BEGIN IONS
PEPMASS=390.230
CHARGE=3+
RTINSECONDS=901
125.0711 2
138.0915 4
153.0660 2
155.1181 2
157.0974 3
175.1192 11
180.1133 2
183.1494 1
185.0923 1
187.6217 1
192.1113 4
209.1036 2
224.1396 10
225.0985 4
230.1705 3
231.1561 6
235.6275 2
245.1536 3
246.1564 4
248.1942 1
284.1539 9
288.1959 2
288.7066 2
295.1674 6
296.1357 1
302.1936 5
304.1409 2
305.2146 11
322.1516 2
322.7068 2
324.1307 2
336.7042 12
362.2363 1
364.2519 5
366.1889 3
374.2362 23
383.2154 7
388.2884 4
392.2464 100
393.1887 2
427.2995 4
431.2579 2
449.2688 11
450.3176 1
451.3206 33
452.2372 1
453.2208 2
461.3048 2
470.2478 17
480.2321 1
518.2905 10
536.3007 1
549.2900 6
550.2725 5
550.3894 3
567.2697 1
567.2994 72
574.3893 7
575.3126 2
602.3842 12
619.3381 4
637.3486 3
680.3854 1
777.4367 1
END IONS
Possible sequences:
1. [+304.2071]-SPLPSHAR (confidence 99%)
Mods: a TMTpro tag on the N-terminus
Chemical formula: C45[13C]7H86N14[15N]2O14
Share of listed intensity explained: 63%
Protein match: Isoform 4 of Myelin basic protein (Mbp, P04370-4)
Position in protein: 66-73
Organism: Mus musculus
Precursor neutral mass: 1167.668 Da
Identified fragments: 157.0974 is internal PS-CO, 175.1192 is y1+, 185.0923 is internal PS, 192.1113 is y3++, 209.1036 is internal HA, 225.0985 is internal SH, 235.6275 is y4++, 246.1564 is y2+, 284.1539 is y5++, 296.1357 is internal SHA, 304.1409 is internal PSH-H2O, 305.2146 is cleaved tag, 322.1516 is internal PSH, 364.2519 is a1+, 366.1889 is y3-NH3+, 383.2154 is y3+, 392.2464 is b1+, 393.1887 is internal PSHA, 452.2372 is y4-H2O+, 453.2208 is y4-NH3+, 461.3048 is a2+, 470.2478 is y4+, 549.2900 is y5-H2O+, 550.2725 is y5-NH3+, 567.2994 is y5+, 574.3893 is a3+, 602.3842 is b3+, 680.3854 is y6+, 777.4367 is y7+

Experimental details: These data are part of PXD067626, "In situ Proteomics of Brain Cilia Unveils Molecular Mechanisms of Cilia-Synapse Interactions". Sample organism: Mus musculus. Sample details: extract: streptavidin-enriched biotinylated proteins; fraction: fraction 6. The protein sample was treated with trypsin for digestion. Acquired with HCD fragmentation.